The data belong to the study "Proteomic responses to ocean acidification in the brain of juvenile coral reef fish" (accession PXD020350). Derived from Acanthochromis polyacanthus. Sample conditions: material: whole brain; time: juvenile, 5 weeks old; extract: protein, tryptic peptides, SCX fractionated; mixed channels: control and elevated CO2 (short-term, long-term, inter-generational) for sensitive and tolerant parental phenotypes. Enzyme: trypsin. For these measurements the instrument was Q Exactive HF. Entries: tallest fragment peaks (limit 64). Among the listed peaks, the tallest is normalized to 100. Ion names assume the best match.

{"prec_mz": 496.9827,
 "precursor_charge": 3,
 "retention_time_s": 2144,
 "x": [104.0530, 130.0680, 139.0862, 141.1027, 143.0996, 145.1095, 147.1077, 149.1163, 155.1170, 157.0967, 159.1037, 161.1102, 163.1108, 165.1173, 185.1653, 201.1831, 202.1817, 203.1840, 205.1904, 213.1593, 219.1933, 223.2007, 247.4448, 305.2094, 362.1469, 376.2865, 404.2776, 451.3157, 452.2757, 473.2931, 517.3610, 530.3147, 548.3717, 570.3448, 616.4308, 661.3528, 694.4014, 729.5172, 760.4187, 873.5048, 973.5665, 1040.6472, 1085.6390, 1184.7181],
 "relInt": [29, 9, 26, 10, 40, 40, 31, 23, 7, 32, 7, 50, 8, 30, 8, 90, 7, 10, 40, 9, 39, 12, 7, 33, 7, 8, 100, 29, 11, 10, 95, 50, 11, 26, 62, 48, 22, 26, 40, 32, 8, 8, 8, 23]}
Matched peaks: {"M immonium": 104.05, "cleaved tag": 305.21, "a1": 376.29, "b1": 404.28, "b2": 517.36, "b3": 616.43, "b4": 729.52, "y6": 760.42, "y7": 873.50}
Possible sequences:
1) [iTRAQ8plex]-VLVIRGMLQR (prob. 90%)
Mods: an iTRAQ 8-plex tag on the N-terminus
Chemical formula: C59[13C]7H121N20[15N]O15S
Monoisotopic mass: 1487.9277 Da
Precursor error: -1.0 ppm
Intensity explained: 35%
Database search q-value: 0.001
Measured neutral mass: 1487.926 Da